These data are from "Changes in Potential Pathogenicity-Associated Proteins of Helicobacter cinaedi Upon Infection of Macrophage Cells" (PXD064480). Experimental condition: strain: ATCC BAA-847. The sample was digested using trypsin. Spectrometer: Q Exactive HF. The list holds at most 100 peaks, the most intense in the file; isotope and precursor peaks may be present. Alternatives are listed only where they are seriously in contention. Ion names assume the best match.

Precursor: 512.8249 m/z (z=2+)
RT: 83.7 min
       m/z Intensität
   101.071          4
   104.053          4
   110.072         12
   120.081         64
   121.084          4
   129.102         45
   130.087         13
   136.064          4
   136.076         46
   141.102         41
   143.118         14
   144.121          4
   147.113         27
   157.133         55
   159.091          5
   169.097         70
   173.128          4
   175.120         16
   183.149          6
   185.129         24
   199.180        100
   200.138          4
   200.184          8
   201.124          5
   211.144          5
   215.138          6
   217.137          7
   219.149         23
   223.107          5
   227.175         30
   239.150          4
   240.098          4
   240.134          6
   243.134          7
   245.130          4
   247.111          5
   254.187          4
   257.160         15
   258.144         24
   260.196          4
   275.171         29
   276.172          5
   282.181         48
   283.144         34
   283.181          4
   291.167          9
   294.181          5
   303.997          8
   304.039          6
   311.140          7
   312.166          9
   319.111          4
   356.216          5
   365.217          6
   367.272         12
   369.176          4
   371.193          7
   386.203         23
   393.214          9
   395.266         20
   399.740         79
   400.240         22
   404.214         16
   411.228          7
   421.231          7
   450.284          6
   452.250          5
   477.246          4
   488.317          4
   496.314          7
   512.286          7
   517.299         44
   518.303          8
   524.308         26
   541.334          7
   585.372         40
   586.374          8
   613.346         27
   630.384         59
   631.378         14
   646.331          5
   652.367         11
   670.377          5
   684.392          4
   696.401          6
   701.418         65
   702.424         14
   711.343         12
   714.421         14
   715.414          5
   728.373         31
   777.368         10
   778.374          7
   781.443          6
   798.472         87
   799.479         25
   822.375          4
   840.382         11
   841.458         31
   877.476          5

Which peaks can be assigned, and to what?
m/z 199.180: a2
m/z 798.472: y7
m/z 399.740: y7^2
m/z 701.418: y6
m/z 630.384: y5
m/z 282.181: internal LPA
m/z 129.102: y1-18
m/z 517.299: y4
m/z 227.175: b2
m/z 275.171: y2
m/z 147.113: y1
m/z 524.308: internal PAILE
m/z 799.479: y7+i
m/z 258.144: y2-17
m/z 386.203: y3-18
m/z 400.240: y7^2+i
m/z 395.266: b4
m/z 404.214: y3
m/z 257.160: y2-18
m/z 702.424: y6+i
m/z 130.087: y1-17
m/z 367.272: a4
m/z 652.367: internal PAILEQ
m/z 200.184: a2+i
m/z 518.303: y4+i
m/z 371.193: internal LEQ
m/z 781.443: y7-17
m/z 276.172: y2+i
m/z 356.216: internal ILE
m/z 283.181: internal LPA+i
m/z 101.071: imm Q
m/z 684.392: y6-17

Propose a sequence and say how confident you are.
ILPAILEQK (high, 99%)
Apparently also in the isolation window: ALLDYFKR (2+, m/z 513.29): y1 175.120, b2 185.129, y3 450.284, y4 613.346, y5 728.373, y6 841.458